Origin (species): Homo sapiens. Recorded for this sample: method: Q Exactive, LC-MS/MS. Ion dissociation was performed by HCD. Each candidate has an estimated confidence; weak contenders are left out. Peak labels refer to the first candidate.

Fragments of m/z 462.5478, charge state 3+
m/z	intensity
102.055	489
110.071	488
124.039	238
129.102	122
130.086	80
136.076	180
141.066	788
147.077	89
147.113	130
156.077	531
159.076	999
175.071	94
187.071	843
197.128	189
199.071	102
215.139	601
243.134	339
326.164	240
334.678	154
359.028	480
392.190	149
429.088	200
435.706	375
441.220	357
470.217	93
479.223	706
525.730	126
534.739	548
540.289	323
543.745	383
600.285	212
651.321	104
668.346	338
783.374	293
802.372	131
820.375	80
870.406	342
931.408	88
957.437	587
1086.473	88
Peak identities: 156.08 [y1 +H]; 441.22 [y3 +RE]; 540.29 [y4 +V]; 668.35 [y5 +Q]; 334.68 [y5^2]; 783.37 [y6 +D]; 392.19 [y6^2]; 870.41 [y7 +S]; 435.71 [y7^2]; 957.44 [y8 +S]; 479.22 [y8^2]; 1086.47 [y9 +E]; 543.75 [y9^2]; 600.29 [y10^2 +L]; 187.07 [b2 +GE]; 651.32 [y5-17]; 326.16 [y5-17^2]; 470.22 [y8-18^2]; 534.74 [y9-18^2]; 159.08 [a2]; 147.08 [internal SS-28]; 175.07 [internal SS]; 215.14 [internal EL-28]; 243.13 [internal EL]; 102.06 [E immonium]; 110.07 [H immonium]
Peptide: GELESSDQVREH
ID confidence: 0.99
Modified residues: none
Chemical formula: C55H88N18O24
Calculated monoisotopic mass: 1384.6219 Da
Cleavages seen: 9 of 11
Organism: Homo sapiens
Observed mass: 1384.622 Da
Order not fixed by the main ion series: G1-E2, R10-E11